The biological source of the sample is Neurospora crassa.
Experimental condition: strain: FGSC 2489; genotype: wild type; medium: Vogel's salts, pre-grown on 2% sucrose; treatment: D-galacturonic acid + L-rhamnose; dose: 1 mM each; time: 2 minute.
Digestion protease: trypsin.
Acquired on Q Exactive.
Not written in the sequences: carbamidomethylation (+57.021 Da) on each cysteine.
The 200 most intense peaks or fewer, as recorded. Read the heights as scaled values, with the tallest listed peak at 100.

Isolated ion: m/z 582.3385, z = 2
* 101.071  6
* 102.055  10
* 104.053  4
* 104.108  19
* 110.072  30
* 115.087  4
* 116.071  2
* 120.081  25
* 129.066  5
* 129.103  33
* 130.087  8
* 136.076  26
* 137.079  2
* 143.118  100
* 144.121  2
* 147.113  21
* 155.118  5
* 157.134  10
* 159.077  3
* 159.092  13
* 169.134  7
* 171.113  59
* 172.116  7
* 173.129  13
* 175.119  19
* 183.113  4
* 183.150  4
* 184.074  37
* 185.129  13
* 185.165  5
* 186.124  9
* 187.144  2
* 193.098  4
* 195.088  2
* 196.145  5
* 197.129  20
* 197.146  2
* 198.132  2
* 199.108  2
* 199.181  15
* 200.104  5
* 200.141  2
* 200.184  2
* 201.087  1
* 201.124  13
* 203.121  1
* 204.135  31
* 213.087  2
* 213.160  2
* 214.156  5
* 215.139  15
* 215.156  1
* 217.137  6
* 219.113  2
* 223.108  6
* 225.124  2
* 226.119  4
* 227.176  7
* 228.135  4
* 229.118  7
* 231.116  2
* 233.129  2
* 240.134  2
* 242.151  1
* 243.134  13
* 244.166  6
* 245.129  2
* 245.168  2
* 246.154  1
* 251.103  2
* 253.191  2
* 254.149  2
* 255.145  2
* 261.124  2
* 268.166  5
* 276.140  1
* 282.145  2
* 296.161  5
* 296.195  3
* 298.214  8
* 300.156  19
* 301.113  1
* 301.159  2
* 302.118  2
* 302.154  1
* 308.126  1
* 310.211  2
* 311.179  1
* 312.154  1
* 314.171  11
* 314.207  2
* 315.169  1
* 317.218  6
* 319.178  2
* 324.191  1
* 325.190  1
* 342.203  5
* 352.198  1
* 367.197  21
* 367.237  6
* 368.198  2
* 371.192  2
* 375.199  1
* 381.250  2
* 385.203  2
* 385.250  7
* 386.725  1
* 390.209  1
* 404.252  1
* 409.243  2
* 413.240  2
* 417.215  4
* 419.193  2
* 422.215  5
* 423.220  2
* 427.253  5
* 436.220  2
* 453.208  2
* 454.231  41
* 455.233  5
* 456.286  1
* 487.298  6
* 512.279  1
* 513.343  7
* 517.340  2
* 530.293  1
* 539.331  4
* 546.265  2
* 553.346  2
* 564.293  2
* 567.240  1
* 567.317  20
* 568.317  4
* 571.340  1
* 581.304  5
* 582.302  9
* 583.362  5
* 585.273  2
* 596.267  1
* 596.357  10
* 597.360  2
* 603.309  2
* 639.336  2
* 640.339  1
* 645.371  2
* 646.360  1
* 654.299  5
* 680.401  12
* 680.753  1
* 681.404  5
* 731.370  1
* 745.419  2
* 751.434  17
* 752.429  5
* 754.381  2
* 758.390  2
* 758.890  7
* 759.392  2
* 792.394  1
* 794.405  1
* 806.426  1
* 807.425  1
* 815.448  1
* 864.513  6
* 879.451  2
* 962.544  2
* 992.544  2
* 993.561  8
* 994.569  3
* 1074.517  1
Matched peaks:
m/z 102.055: Imm-E
m/z 129.103: y1-18
m/z 130.087: y1-17
m/z 136.076: Imm-Y
m/z 137.079: Imm-Y 13C
m/z 143.118: a2
m/z 144.121: a2 13C
m/z 147.113: y1
m/z 157.134: LA-28 internal
m/z 171.113: b2
m/z 172.116: b2 13C
m/z 173.129: IS-28 internal
m/z 183.113: IS-18 internal
m/z 185.129: LA internal
m/z 186.124: y2-18
m/z 199.181: LI-28 internal
m/z 200.184: LI-28 internal 13C
m/z 201.124: IS internal
m/z 204.135: y2
m/z 215.139: EL-28 internal
m/z 223.108: SY-28 internal
m/z 225.124: EL-18 internal
m/z 227.176: LI internal
m/z 229.118: VE internal
m/z 243.134: EL internal
m/z 251.103: SY internal
m/z 282.145: b3-18
m/z 296.161: ELA-18 internal
m/z 296.195: LIS-18 internal
m/z 298.214: LAL internal
m/z 300.156: b3
m/z 301.159: b3 13C
m/z 308.126: SYG internal
m/z 314.171: ELA internal
m/z 314.207: LIS internal
m/z 324.191: VEL-18 internal
m/z 342.203: VEL internal
m/z 367.197: y3
m/z 368.198: y3 13C
m/z 413.240: b4
m/z 427.253: ELAL internal
m/z 436.220: y4-18
m/z 454.231: y4
m/z 455.233: y4 13C
m/z 567.317: y5
m/z 568.317: y5 13C
m/z 680.401: y6
m/z 681.404: y6 13C
m/z 751.434: y7
m/z 864.513: y8
m/z 993.561: y9
m/z 994.569: y9 13C
Rank 1: AVELALISYGK
Confidence: 99%
Alternative assignments: none found
Modified residues: none; Calculated mass: 1162.6598 Da; Mass error: +2.3 ppm; Cleavages seen: 9 of 10; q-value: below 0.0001; Protein match: Short chain dehydrogenase (NCU02018, Q7SFL4); Residues: 113-123; Organism: Neurospora crassa; Residues the ladder does not order: A1-V2